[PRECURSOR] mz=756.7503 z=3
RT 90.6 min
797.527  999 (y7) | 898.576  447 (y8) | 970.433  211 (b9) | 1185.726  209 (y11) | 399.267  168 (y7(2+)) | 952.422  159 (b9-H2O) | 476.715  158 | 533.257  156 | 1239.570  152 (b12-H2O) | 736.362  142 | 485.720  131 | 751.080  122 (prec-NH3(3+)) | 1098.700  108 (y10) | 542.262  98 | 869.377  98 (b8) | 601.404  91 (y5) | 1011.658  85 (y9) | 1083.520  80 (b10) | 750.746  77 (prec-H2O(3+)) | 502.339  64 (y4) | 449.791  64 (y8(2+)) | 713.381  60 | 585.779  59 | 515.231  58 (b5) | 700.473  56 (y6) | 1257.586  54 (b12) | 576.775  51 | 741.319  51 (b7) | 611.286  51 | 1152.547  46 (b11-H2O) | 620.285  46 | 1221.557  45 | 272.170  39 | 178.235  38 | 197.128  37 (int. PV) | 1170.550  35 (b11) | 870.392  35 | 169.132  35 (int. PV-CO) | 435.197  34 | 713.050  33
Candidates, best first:
- IPSGC(cam)PEQTLSSLTPVVILTR | 90%
- PISGC(cam)PEQTLSSLTPVVILTR | 5%
Explained intensity: 75%; Backbone bonds with an ion: 12 of 20; Order taken from the database: I1-C5, P6-E7, I18-R21

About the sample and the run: For digestion, trypsin was used. Instrument used: Orbitrap Fusion Lumos. Fragmentation used: HCD.